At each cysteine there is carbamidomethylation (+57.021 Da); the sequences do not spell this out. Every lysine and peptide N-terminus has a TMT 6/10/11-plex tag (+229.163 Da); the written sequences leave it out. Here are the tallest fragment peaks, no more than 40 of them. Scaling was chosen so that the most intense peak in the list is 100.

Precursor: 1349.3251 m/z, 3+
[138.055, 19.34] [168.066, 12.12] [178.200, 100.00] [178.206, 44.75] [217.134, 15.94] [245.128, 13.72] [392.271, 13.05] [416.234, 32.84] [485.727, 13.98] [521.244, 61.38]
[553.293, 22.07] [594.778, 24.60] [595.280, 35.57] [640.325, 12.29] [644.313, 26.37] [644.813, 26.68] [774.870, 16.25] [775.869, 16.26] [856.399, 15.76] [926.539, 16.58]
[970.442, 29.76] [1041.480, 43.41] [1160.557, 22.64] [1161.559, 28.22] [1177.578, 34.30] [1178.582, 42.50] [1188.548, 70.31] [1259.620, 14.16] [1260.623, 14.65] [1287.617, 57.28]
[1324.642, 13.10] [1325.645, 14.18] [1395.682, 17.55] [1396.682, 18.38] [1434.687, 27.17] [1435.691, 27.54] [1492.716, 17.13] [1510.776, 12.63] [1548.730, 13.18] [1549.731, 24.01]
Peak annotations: y8 = 1177.578, y9 +F = 1324.642, y10 +A = 1395.682, b2 +AD = 416.234, b3 +H = 553.293, b4 +S = 640.325, b6 +SE = 856.399, b7 +N = 970.442, b7^2 = 485.727, b8 +A = 1041.480, b8^2 = 521.244, b9 +F = 1188.548, b9^2 = 594.778, b10 +V = 1287.617, b10^2 = 644.313, b11 +F = 1434.687, b13 +GG = 1548.730, b13^2 = 774.870, y8-17 = 1160.557, a10 = 1259.620, internal-PF-28 = 217.134, internal-PF = 245.128, b9^2 isotope = 595.280, b10^2 isotope = 644.813, y8-17 isotope = 1161.559, y8 isotope = 1178.582, a10 isotope = 1260.623, y9 isotope = 1325.645, y10 isotope = 1396.682, b11 isotope = 1435.691, b13 isotope = 1549.731
Putative peptide: ADHSSENAFVFGGPFLTDESSLLAFP(+15.99)EATEEEK
Confidence: 35%
Close rivals: none in contention
Neutral mass: 4044.953 Da

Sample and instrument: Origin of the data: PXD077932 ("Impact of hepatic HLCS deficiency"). Species sampled: Mus musculus. Sample conditions: run type: fraction series; material: liver; genotype: Hlcs floxed; time: 24 h fasted; tmt mix: eGFP-injected control and iCre-injected Hlcs liver knockout; fraction: 14. enzyme=trypsin. Spectra were recorded on Orbitrap Fusion Lumos using HCD fragmentation.